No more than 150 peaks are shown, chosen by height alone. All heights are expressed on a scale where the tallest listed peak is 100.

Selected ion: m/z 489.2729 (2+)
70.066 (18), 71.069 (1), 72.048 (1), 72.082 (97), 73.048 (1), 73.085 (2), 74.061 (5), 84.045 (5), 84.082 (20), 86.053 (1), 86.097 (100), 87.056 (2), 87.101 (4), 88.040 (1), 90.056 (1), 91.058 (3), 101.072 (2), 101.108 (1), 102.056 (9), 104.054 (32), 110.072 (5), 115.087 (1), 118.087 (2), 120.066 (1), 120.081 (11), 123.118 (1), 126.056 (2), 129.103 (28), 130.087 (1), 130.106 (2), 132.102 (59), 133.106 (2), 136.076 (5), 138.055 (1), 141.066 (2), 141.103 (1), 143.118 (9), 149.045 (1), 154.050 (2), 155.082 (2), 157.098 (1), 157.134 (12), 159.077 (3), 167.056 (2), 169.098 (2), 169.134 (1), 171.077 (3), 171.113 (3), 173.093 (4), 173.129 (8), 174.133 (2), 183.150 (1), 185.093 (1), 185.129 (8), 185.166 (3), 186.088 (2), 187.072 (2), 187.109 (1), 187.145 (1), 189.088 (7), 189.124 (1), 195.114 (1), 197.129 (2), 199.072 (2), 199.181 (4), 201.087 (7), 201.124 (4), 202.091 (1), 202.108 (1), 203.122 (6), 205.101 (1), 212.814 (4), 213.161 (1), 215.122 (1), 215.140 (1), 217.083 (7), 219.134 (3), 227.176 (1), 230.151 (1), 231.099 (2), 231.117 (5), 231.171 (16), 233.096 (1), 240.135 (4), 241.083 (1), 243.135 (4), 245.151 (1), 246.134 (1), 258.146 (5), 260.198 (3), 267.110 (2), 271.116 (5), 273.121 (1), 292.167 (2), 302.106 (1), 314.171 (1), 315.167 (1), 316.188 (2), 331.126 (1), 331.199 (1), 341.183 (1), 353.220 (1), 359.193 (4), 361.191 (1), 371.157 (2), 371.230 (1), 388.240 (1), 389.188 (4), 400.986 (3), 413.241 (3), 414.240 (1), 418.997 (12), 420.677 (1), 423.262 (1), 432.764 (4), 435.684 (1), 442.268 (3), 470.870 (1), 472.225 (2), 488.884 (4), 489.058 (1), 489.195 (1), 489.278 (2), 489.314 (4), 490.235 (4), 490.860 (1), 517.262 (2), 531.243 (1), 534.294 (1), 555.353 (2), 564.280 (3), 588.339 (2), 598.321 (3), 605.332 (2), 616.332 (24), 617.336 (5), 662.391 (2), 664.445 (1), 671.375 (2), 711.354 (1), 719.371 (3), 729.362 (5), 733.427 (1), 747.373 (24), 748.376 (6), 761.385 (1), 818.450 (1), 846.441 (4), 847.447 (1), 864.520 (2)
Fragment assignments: y1 +L at 132.102, y2 +V at 231.171, b2 +KE at 258.146, b3 +T at 359.193, b5 +TG at 517.262, b6 +V at 616.332, b7 +M at 747.373, b8 +V at 846.441, y2-H2O at 213.161, b2-H2O at 240.135, b3-H2O at 341.183, b6-H2O at 598.321, b7-H2O at 729.362, a1 at 101.108, a2 at 230.151, a3 at 331.199, a6 at 588.339, a8 at 818.450, int(GV-CO) at 129.103, int(TG-H2O) at 141.066, int(GV) at 157.098, int(TG) at 159.077, int(VM-CO) at 203.122, int(ET) at 231.099, int(VM) at 231.117, int(TGVM) at 389.188, imm V at 72.082, imm T at 74.061, imm E-H2O at 84.045, imm K-NH3 at 84.082, imm L/I at 86.097, imm E at 102.056, imm M at 104.054, imm V M+1 at 73.085, imm L/I M+1 at 87.101, int(GV-CO) M+1 at 130.106, y1 M+1 at 133.106, b6 M+1 at 617.336, b7 M+1 at 748.376, b8 M+1 at 847.447
Candidate: KETTGVMVL 99%
Modified residues: none; Elemental formula: C42H76N10O14S; Bonds covered: 6 of 8; Taxon: Homo sapiens; Precursor neutral mass: 976.531 Da; Residues whose order the peaks leave open: K1-E2, T4-G5

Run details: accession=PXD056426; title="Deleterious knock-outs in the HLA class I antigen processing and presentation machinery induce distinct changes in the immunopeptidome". Material from Homo sapiens was analysed. Recorded for this sample: strain: HAP1; material: cultured cells; extract: HLA class I immunopeptides (W6/32 immunoprecipitation). Prep note: protease digestion skipped. For these measurements the instrument was Q Exactive HF and fragmentation was done by HCD.